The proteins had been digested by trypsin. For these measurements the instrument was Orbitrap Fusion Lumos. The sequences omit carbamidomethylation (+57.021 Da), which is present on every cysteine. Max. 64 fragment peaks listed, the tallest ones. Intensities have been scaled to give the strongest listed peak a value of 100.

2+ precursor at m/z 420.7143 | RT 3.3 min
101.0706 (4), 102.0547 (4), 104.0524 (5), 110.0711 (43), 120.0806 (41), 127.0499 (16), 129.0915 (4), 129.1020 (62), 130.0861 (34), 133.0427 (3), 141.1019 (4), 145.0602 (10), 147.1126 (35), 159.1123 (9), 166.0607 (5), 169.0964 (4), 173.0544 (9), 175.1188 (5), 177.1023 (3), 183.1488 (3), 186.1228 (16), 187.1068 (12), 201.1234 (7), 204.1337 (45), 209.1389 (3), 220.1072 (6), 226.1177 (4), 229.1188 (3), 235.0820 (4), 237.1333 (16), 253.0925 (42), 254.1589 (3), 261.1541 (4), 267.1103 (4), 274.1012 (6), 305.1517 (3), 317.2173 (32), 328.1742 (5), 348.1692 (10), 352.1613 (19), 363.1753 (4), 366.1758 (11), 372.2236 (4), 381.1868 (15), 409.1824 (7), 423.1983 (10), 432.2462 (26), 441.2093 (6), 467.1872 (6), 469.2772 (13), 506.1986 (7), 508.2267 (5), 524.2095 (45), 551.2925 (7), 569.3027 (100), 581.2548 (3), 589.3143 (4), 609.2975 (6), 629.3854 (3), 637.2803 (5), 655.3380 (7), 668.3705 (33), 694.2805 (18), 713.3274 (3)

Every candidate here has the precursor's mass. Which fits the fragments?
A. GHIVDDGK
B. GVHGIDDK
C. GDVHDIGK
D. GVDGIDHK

It's C: GDVHDIGK.

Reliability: 99%
Peak assignments: 110.0711 (imm(H)) | 129.1020 (y1-H2O) | 130.0861 (y1-NH3) | 145.0602 (a2) | 147.1126 (y1) | 173.0544 (b2) | 186.1228 (y2-H2O) | 187.1068 (y2-NH3) | 201.1234 (int. DI-CO) | 204.1337 (y2) | 209.1389 (int. VH-CO) | 229.1188 (int. DI) | 237.1333 (int. VH) | 253.0925 (int. HD) | 317.2173 (y3) | 352.1613 (int. DVH) | 366.1758 (int. HDI) | 381.1868 (a4) | 409.1824 (b4) | 423.1983 (int. HDIG) | 432.2462 (y4) | 467.1872 (int. DVHD) | 506.1986 (b5-H2O) | 524.2095 (b5) | 551.2925 (y5-H2O) | 569.3027 (y5) | 668.3705 (y6)